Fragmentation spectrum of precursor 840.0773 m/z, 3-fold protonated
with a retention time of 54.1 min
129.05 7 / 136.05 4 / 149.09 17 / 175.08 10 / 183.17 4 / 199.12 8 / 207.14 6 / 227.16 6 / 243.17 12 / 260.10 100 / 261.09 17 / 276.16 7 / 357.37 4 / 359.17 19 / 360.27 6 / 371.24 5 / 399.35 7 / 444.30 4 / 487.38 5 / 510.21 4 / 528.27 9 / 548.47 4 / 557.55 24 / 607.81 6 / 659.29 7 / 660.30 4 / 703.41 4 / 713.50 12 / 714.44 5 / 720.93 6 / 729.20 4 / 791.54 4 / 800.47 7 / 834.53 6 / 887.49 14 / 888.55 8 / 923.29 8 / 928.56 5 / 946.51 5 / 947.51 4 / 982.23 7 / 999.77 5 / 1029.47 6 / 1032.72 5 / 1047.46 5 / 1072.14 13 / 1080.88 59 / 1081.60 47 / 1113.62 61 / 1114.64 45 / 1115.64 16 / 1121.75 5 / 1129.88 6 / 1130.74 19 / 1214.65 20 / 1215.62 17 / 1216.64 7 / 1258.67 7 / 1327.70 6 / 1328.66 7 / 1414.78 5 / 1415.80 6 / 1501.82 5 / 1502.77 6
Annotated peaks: 175.08 [y_1 +R]; 487.38 [y_4 +LAK]; 713.50 [y_6 +PE]; 800.47 [y_7 +S]; 887.49 [y_8 +S]; 444.30 [y_8^2]; 1113.62 [y_10 +PE]; 557.55 [y_10^2]; 1214.65 [y_11 +T]; 607.81 [y_11^2]; 1327.70 [y_12 +L]; 1414.78 [y_13 +S]; 1501.82 [y_14 +S]; 1080.88 [y_20^2]; 260.10 [b_2 +MQ]; 359.17 [b_3 +V]; 703.41 [b_13^2]; 1502.77 [b_14 +P]; 243.17 [b_2-NH3]; 360.27 [b_3 13C]; 714.44 [y_6 13C]; 888.55 [y_8 13C]; 1114.64 [y_10 13C]; 1215.62 [y_11 13C]
Candidates:
#1 MQVPTAEEMSSLTPESSPELAKR | near certain
Formula: C105H176N28O39S2
Precursor mass error: +0.4 ppm
Matched intensity: 59%
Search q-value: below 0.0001
Source protein: Serine/threonine-protein kinase BRSK1 (Brsk1, Q5RJI5)
Neutral mass: 2517.210 Da

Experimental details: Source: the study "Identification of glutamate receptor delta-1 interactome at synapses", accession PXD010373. This sample is of Mus musculus origin. Recorded for this sample: strain: Swiss; material: brain synaptic membrane fraction; time: postnatal day 15; extract: immunoprecipitation, on-bead tryptic digest. Proteolytic enzyme: trypsin. Instrument: Orbitrap Fusion Lumos; fragmentation: HCD. Low-resolution MS/MS; allow 0.5 m/z on fragment masses.